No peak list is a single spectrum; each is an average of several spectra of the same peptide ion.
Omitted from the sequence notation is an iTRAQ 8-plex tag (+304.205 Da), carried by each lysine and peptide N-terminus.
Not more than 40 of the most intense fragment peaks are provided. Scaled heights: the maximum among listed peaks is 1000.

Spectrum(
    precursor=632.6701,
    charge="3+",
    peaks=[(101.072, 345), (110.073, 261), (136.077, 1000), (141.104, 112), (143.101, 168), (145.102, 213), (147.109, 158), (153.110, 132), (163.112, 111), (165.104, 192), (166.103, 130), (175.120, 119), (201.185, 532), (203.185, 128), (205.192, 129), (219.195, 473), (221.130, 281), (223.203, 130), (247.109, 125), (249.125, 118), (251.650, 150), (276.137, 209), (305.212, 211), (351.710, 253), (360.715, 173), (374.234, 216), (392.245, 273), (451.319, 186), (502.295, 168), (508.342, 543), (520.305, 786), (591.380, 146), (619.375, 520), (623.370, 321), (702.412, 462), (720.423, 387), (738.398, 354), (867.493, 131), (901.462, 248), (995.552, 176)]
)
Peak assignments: 101.072: Q immonium | 136.077: Y immonium | 221.130: internal TF-CO | 249.125: internal TF | 276.137: internal FQ | 305.212: tag ion | 392.245: b1 | 451.319: y1 | 502.295: b2-H2O | 508.342: y2 | 520.305: b2 | 591.380: a3 | 619.375: b3 | 623.370: y3 | 702.412: b4-H2O | 720.423: b4 | 738.398: y4 | 867.493: b5 | 901.462: y5 | 995.552: b6
Hits:
#1 SQVTFQYDDGK, 99%
Share of listed intensity explained: 64%
From protein: S-adenosylmethionine synthase (metK, P0A817)
Location: 167-177
Order taken from the database: none

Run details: The material is from Escherichia coli. Fragmentation type: HCD.